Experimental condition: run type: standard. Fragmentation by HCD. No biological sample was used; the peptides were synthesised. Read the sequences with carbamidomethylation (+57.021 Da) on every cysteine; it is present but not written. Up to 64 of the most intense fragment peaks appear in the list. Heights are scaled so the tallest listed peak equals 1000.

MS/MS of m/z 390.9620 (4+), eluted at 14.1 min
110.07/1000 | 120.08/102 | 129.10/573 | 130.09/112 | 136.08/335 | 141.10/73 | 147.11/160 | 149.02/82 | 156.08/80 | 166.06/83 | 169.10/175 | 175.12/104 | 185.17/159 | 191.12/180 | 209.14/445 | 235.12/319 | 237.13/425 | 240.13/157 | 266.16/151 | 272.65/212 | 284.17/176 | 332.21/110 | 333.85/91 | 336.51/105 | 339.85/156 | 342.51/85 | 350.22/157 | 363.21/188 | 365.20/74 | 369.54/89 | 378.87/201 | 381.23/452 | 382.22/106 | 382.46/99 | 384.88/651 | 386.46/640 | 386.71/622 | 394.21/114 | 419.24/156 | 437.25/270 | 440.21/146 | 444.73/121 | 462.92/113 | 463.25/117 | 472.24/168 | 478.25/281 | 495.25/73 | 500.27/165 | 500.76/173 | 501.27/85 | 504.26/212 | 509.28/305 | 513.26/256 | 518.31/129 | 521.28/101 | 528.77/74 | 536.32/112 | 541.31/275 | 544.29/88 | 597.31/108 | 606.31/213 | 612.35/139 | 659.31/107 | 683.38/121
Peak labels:
m/z 147.11: y1
m/z 284.17: y2
m/z 381.23: y3
m/z 191.12: y3^2
m/z 544.29: y4
m/z 272.65: y4^2
m/z 659.31: y5
m/z 394.21: y6^2
m/z 444.73: y7^2
m/z 513.26: y8^2
m/z 342.51: y8^3
m/z 606.31: y10^2
m/z 237.13: b2
m/z 350.22: b3
m/z 437.25: b4
m/z 536.32: b5
m/z 509.28: b9^2
m/z 339.85: b9^3
m/z 472.24: b12^3
m/z 129.10: y1-H2O
m/z 130.09: y1-NH3
m/z 266.16: y2-H2O
m/z 363.21: y3-H2O
m/z 504.26: y8-H2O^2
m/z 597.31: y10-H2O^2
m/z 332.21: b3-H2O
m/z 419.24: b4-H2O
m/z 518.31: b5-H2O
m/z 500.27: b9-H2O^2
m/z 500.76: b9-NH3^2
m/z 209.14: a2
m/z 386.46: precursor-H2O^4
m/z 386.71: precursor-NH3^4
m/z 235.12: int. PH
m/z 110.07: Imm-H
m/z 136.08: Imm-Y
Possible peptides:
1) HVISVHTKDYPHK [secure]
Mods: none; Theoretical neutral mass: 1559.8209 Da; Error: -1.3 ppm; Intensity explained: 70%